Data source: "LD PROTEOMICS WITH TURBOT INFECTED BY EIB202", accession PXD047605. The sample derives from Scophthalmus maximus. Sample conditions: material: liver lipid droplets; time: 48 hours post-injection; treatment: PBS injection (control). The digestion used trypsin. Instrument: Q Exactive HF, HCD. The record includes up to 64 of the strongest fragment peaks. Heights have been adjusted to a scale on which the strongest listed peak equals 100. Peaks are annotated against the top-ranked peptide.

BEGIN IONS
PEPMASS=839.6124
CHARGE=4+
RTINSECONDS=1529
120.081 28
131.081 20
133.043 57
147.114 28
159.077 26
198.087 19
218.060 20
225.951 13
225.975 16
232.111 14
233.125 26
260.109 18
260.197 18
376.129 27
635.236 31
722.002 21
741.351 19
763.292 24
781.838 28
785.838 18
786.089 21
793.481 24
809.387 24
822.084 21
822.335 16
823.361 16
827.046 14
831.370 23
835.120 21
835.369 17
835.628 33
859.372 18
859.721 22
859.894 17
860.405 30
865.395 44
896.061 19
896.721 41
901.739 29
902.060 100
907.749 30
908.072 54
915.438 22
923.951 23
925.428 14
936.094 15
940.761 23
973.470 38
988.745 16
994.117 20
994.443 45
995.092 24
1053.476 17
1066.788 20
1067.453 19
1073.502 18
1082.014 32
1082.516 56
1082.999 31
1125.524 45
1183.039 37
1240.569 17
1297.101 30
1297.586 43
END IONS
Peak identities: {"147.114": "y1 +K", "260.197": "y2 +I", "793.481": "y7", "809.387": "y14^2", "923.951": "y16^2 +QT", "973.470": "y17^2 +V", "1053.476": "y18^2 +C[+57.0215]", "1082.014": "y19^2 +G", "1125.524": "y20^2 +S", "827.046": "y22^3 +DN", "1297.101": "y23^2 +N", "907.749": "y24^3 +Q", "940.761": "y25^3 +V", "994.117": "y26^3 +C[+57.0215]", "785.838": "y27^4 +C[+57.0215]", "159.077": "b2 +AS", "376.129": "b4 +GC[+57.0215]", "635.236": "b6 +C[+57.0215]V", "763.292": "b7 +Q", "915.438": "y16-NH3^2", "1073.502": "y19-NH3^2", "198.087": "b3-H2O", "131.081": "a2", "835.120": "parent-H2O^4", "835.369": "parent-NH3^4", "120.081": "F immonium", "133.043": "C(cam) immonium", "786.089": "y27^4 isotope", "994.443": "y26^3 isotope", "1082.516": "y19^2 isotope"}
Candidate peptides: {"ASGC[+57.0215]C[+57.0215]VQNDNSGC[+57.0215]VQTHSSHC[+57.0215]SETLATFIK": "99%"}
Monoisotopic mass: 3354.4122 Da
Precursor error: +2.5 ppm
Cleavages seen: 16 of 29
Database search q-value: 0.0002
Neutral mass: 3354.420 Da
Order not fixed by the main ion series: A1-S2, D9-N10, Q15-T16, H17-E23, T24-F28